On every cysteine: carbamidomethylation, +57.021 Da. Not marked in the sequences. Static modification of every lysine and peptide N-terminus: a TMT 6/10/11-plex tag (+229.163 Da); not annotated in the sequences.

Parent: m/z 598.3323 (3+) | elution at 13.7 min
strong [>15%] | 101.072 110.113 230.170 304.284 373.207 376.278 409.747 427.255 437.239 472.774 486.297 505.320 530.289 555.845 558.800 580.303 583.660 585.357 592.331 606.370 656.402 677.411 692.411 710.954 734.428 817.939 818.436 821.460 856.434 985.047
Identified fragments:
376.278  y1
505.320  y2
606.370  y3
677.411  y4
734.428  y5
821.460  y6
373.207  b4 2+
437.239  b5 2+
530.289  b7 2+
558.800  b8 2+
856.434  b5-NH3
592.331  precursor-H2O 3+
101.072  imm. Q
230.170  tag ion
Possible peptides:
#1 TREEQVSGATEK	almost certain, 99%
Molecular formula: C69[13C]8H131N19[15N]2O27
Calculated monoisotopic mass: 1791.9732 Da
Matched intensity: 54%
Neutral mass: 1791.975 Da
Order not shown by the fragments: T1-E4

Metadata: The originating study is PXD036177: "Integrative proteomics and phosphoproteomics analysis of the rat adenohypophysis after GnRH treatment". The biological material was derived from Rattus norvegicus. Recorded for this sample: material: adenohypophysis; multiplexed conditions: negative control and GnRH (gonadorelin) treated. The protease here was trypsin. These are HCD spectra acquired on Q Exactive HF.